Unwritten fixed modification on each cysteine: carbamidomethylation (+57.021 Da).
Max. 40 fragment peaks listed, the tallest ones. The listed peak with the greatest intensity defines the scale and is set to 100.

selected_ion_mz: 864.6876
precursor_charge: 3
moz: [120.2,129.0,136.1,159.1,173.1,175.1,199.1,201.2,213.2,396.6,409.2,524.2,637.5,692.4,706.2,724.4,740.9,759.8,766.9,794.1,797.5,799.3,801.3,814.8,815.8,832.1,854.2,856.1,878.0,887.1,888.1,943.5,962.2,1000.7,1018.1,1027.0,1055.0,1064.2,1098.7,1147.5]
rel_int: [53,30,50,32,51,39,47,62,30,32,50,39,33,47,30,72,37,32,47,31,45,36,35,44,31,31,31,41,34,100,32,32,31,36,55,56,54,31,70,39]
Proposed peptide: AES[Phospho]GDSLGS[Phospho]EDRDLLYSIDAYR
Probability correct: 55%
Other possibilities: AESGDS[Phospho]LGS[Phospho]EDRDLLYSIDAYR, 25%; AES[Phospho]GDS[Phospho]LGSEDRDLLYSIDAYR, 15%
Protein match: Anillin (ANLN, Q9NQW6) | Species: Homo sapiens
Peak labels, taking the likeliest candidate: y6 at 724.4, b2 at 201.2, y17 2+ at 1027.0, a2 at 173.1, immonium Y at 136.1, y3 at 409.2, y13 2+ at 814.8, y1 at 175.1, y4 at 524.2, y8 at 1000.7, y5 at 637.5, precursor-H3PO4 3+ at 832.1

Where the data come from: Sample organism: Homo sapiens. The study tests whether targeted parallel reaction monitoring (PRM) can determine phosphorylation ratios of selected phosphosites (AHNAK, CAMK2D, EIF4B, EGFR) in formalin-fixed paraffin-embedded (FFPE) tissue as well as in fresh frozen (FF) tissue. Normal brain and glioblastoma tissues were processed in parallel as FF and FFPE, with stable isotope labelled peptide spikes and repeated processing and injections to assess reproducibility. The sample: material: formalin-fixed paraffin-embedded brain tissue; clinical group: glioblastoma multiforme. The experiment used Orbitrap Fusion Lumos as its mass spectrometer. Fragments were measured at unit resolution, so match them within 0.5 m/z.